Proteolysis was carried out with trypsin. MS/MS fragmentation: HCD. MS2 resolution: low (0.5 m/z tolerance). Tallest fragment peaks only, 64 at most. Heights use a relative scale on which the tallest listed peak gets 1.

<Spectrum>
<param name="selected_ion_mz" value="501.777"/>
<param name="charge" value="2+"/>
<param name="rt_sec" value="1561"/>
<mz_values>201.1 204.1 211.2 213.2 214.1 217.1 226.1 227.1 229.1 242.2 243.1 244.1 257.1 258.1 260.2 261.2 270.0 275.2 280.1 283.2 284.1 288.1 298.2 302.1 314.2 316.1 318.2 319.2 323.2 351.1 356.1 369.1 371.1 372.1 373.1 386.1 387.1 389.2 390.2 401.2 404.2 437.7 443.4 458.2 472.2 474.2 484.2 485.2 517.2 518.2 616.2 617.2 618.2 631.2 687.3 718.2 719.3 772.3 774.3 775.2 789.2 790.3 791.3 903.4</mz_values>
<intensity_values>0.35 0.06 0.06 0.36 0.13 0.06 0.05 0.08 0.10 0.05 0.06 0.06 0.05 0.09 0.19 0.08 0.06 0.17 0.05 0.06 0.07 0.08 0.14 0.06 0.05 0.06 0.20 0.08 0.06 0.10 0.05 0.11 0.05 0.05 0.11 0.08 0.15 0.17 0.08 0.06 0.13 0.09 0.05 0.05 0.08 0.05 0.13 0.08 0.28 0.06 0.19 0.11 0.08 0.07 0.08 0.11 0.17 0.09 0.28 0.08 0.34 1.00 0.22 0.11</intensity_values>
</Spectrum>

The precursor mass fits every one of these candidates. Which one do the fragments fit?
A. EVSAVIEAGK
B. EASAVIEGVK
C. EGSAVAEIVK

Answer: A

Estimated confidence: 0.99
Fragment assignments: 201.1 -> a2+, 204.1 -> y2+, 211.2 -> b2-H2O+, 229.1 -> b2+, 257.1 -> y3-H2O+, 258.1 -> y3-NH3+, 275.2 -> y3+, 288.1 -> a3+, 298.2 -> b3-H2O+, 316.1 -> b3+, 369.1 -> b4-H2O+, 386.1 -> y4-H2O+, 387.1 -> b4+, 404.2 -> y4+, 458.2 -> a5+, 517.2 -> y5+, 518.2 -> y5+ iso1, 616.2 -> y6+, 687.3 -> y7+, 774.3 -> y8+, 775.2 -> y8+ iso1